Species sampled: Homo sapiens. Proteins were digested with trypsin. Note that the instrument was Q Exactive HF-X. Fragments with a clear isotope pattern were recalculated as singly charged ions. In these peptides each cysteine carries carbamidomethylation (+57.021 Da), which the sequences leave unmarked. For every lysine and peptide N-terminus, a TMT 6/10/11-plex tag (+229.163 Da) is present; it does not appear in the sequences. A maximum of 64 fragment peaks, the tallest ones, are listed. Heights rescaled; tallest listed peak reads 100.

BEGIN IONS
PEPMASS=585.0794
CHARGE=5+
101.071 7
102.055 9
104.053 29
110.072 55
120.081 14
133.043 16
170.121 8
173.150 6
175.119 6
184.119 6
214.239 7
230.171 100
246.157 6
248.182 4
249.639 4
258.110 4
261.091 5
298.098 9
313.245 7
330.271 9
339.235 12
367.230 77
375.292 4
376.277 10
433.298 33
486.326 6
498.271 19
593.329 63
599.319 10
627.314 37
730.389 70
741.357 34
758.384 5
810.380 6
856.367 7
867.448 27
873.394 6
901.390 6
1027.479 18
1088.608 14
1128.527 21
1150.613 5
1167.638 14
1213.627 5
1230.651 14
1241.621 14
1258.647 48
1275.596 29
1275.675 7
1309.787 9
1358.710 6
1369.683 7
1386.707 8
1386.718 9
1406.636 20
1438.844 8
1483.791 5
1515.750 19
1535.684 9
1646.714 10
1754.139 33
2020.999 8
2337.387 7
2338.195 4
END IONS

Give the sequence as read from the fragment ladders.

For the precursor at m/z 585.0794 in charge state 5+, the neutral mass is 2920.361 Da.

y ions read from the C-terminal end; the starting point is water plus a proton (19.018):
y1 376.277: +357.259 = K(+229.16)
y2 433.298: +57.021 = G
y3 593.329: +160.031 = C(+57.02)
y4 730.389: +137.060 = H
y5 867.448: +137.059 = H
y6 1027.479: +160.031 = C(+57.02)
y7 1128.527: +101.048 = T
y8 1275.596: +147.069 = F
y9 1406.636: +131.040 = M
y10 1535.684: +129.048 = E
y12 2020.999: +485.315 = a gap (could be K(+229.16) + Q, in either order)
From the last y ion up to MH+: 900.37 = residues left unassigned

b series, read from the N-terminus, beginning at a proton (1.007):
b1 367.230: +366.223 = H with the terminal +229.16
b2 498.271: +131.041 = M
b3 627.314: +129.043 = E
b4 741.357: +114.043 = N
b5 901.390: +160.033 = C(+57.02)
b6 1258.647: +357.257 = K(+229.16)
b7 1386.707: +128.060 = Q
b8 1515.750: +129.043 = E

This spectrum was matched to HMENCKQEMFTCHHCGK, which has a computed mass of 2920.363 Da.

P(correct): 99%
Annotated peaks:
  230.17 cleaved tag
  367.23 b1
  730.39 y4
  593.33 y3
  110.07 imm. H
  1258.65 b6
  627.31 b3
  741.36 b4
  433.30 y2
  1275.60 y8
  104.05 imm. M
  867.45 y5
  1128.53 y7
  1406.64 y9
  498.27 b2
  1515.75 b8
  1027.48 y6
  133.04 imm. C(cam)
  120.08 imm. F
  1230.65 a6
  1241.62 b6-NH3
  339.24 a1
  1646.71 y11-NH3
  599.32 a3
  376.28 y1
  102.06 imm. E
  1535.68 y10
  298.10 internal-CH
  1386.71 b7
  2021.00 y12
  101.07 imm. Q
  1369.68 b7-NH3
  486.33 internal-KQ
  873.39 a5
  184.12 b1++
  1358.71 a7
  901.39 b5
  758.38 b8++
  261.09 internal-ME
  258.11 internal-QE
  249.64 b2++